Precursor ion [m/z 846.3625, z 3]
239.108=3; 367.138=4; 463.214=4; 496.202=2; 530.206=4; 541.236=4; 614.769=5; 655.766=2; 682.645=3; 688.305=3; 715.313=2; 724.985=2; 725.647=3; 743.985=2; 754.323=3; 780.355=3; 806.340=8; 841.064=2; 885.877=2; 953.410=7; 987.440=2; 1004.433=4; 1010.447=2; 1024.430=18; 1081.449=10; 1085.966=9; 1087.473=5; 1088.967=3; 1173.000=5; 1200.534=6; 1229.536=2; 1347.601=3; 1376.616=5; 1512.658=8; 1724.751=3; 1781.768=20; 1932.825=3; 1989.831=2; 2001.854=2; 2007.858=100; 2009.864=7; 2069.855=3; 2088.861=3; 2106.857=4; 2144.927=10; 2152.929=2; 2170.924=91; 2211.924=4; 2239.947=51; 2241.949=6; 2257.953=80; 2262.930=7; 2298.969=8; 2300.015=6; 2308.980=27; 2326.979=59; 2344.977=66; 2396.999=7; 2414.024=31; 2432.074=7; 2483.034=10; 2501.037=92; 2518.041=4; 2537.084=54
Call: THPGGPGSDFAGFFHPDGPEYSSSS
Posterior probability: 0.99
Alternatives: none close
Modified residues: none
Chemical formula: C113H149N29O39
Precursor mass error: +3.5 ppm
Share of listed intensity explained: 66%
Bond coverage: 14 of 24
Matched peaks: 496.202 int. PDGPE; 530.206 y5; 541.236 b12++; 614.769 b13++; 688.305 b14++; 806.340 b9; 953.410 b10; 1004.433 b20++; 1024.430 b11; 1081.449 b12; 1085.966 b21++; 1173.000 b23++; 1512.658 b15; 1724.751 b17; 1781.768 b18; 1989.831 b20-H2O; 2007.858 b20; 2069.855 y20-H2O; 2152.929 b21-H2O; 2170.924 b21; 2239.947 b22-H2O; 2257.953 b22; 2298.969 y23; 2326.979 b23-H2O; 2344.977 b23; 2414.024 b24-H2O

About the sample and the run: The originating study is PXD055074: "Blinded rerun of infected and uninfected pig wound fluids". The biological material was derived from Sus scrofa domesticus. Sample conditions: material: wound fluid from dressing; time: 24 hours post infection (day 1); extract: endogenous peptides (30 kDa filtrate). Cleaved with trypsin. Spectra were acquired on timsTOF HT.